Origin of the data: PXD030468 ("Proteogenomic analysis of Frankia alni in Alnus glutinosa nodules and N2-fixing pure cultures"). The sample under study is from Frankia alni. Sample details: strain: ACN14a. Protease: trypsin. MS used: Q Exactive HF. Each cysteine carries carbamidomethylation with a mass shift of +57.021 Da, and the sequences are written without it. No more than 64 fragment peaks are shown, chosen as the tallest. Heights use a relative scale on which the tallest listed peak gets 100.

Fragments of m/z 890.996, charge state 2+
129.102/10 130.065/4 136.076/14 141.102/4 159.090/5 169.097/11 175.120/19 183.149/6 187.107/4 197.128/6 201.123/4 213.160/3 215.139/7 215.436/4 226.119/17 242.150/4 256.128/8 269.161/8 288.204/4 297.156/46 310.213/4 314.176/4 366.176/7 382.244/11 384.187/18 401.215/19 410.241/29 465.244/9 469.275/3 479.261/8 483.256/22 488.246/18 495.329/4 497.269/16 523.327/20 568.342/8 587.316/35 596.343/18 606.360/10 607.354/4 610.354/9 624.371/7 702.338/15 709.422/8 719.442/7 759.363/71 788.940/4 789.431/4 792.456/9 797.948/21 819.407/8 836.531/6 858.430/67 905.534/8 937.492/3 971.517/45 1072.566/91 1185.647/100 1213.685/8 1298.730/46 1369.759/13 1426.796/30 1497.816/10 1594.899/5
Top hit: VSPAGAILTLVGDVSPER
Estimated confidence: 0.99
Close rivals: none found
Chemical formula: C78H133N21O26 | Share of listed intensity explained: 83% | Protein match: Uncharacterized protein (FRAAL6041, Q0RD09) | Position in protein: 190-207
What each peak is: 175.120 y1; 401.215 y3; 488.246 y4; 587.316 y5; 702.338 y6; 759.363 y7; 858.430 y8; 971.517 y9; 1072.566 y10; 1185.647 y11; 1298.730 y12; 1369.759 y13; 1426.796 y14; 1497.816 y15; 1594.899 y16; 797.948 y16^2; 187.107 b2; 483.256 b6; 596.343 b7; 709.422 b8; 384.187 y3-NH3; 788.940 y16-H2O^2; 789.431 y16-NH3^2; 169.097 b2-H2O; 465.244 b6-H2O; 792.456 b9-H2O; 905.534 b10-H2O; 568.342 a7; 197.128 LT-H2O internal; 213.160 LV internal; 215.139 LT internal; 226.119 PAG internal; 242.150 GAI internal; 256.128 SPA internal; 297.156 PAGA internal; 410.241 PAGAI internal; 523.327 PAGAIL internal